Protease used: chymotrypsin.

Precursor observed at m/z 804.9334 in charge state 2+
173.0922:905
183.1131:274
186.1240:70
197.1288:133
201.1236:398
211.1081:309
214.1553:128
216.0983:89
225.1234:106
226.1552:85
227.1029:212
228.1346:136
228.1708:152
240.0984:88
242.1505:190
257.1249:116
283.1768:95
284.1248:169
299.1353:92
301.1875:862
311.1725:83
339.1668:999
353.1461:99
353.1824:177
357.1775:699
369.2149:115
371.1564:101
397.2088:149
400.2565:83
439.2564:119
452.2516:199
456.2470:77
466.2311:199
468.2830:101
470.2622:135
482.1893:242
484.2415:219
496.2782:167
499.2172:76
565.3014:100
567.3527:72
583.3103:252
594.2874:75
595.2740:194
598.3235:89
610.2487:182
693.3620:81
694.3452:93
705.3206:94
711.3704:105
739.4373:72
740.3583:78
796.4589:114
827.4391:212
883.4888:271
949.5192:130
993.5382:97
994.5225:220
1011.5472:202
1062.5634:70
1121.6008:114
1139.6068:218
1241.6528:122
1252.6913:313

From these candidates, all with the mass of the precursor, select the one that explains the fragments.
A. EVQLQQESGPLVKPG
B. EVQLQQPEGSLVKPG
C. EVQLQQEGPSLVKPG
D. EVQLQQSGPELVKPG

Candidate D, EVQLQQSGPELVKPG.

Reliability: 99%
Peak identities: 339.1668 b3-18; 173.0922 y2; 301.1875 y3; 357.1775 b3; 201.1236 a2; 1252.6913 y12; 211.1081 b2-18; 883.4888 y9; 994.5225 y10-17; 1139.6068 y11; 227.1029 int PE; 1011.5472 y10; 452.2516 b4-18; 242.1505 int QL; 284.1248 int GPE; 228.1708 int VK; 397.2088 int GPEL; 228.1346 int VQ; 470.2622 b4; 214.1553 int QL-28; 439.2564 int PELV; 257.1249 int QQ; 796.4589 y8; 1121.6008 y11-18; 371.1564 int SGPE; 993.5382 y10-18; 283.1768 y3-18; 216.0983 int QS; 598.3235 b5; 226.1552 int KP; 400.2565 y4; 739.4373 y7; 567.3527 int PELVK